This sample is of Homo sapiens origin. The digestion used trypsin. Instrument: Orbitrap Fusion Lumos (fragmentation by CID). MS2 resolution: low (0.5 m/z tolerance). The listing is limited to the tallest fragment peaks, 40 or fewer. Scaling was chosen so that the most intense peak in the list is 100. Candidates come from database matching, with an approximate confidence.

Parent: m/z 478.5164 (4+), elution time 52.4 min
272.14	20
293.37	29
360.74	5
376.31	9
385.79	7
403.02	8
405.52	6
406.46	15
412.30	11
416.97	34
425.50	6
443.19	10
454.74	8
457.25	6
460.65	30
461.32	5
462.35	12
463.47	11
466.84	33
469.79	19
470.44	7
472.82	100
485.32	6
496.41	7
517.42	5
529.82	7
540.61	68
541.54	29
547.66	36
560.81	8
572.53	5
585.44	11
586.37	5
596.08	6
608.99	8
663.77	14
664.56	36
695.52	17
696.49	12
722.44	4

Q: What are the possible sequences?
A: (+229.16)-AAIPLHPPYHPSEPR (0.98)

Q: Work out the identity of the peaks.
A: y2 272.14, y5 585.44, y5^2+ 293.37, y6 722.44, y9^2+ 540.61, y10^2+ 608.99, y10^3+ 406.46, b3 485.32, b5 695.52, b6^2+ 416.97, b10^2+ 663.77, b13^3+ 547.66, y7^2+ or b10^3+ 443.19, y5 isotope 586.37

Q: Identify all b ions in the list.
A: b3, b5, b6, b10 and b13.

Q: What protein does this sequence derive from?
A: Centrosomal protein of 95 kDa (CEP95, Q96GE4), residues 259 to 273.

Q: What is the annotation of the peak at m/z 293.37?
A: Assignment for m/z 293.37: y5^2+, i.e. the last 5 residues (PSEPR), charge 2+.